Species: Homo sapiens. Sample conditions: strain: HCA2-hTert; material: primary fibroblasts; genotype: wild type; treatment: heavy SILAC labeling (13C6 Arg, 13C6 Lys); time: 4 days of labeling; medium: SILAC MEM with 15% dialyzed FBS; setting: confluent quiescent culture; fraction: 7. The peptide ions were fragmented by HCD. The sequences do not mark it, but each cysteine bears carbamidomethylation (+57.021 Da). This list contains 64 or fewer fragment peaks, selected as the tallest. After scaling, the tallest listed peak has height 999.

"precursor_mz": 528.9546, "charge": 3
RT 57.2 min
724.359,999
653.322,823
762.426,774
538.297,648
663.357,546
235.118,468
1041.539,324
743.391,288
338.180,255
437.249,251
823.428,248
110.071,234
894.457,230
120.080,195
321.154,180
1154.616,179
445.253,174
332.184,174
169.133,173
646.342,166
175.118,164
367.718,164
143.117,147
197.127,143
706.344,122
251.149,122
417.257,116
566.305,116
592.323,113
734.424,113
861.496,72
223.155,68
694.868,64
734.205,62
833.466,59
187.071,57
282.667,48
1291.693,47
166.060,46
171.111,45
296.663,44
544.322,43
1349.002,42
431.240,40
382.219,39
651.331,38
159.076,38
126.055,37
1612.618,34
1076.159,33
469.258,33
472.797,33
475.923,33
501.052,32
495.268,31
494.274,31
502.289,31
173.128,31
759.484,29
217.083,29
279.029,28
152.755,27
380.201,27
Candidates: {"VPPHLFAVADTVYR": "99%"}
Modifications: none; Chemical formula: C75H113N19O19; Monoisotopic mass: 1583.8460 Da; Error: -2.5 ppm; Share of listed intensity explained: 86%; Protein: Unconventional myosin-Ic (MYO1C, O00159); Location: 112-125
Labelled peaks:
110.071,imm H
120.080,imm F
143.117,internal AV-CO
159.076,internal AD-CO
169.133,a2
171.111,internal AV
175.118,y1
187.071,internal AD
197.127,b2
217.083,internal DT
223.155,internal HL-CO
235.118,internal PH
251.149,internal HL
321.154,y2-NH3
338.180,y2
431.240,b4
437.249,y3
445.253,internal PPHL
469.258,internal HLFA
495.268,internal PHLF
538.297,y4
544.322,b5
566.305,internal PHLFA
592.323,internal PPHLF
646.342,y11++
653.322,y5
663.357,internal PPHLFA
694.868,y12++
706.344,y6-H2O
724.359,y6
743.391,y13++
762.426,b7
823.428,y7
861.496,b8
894.457,y8
1041.539,y9
1154.616,y10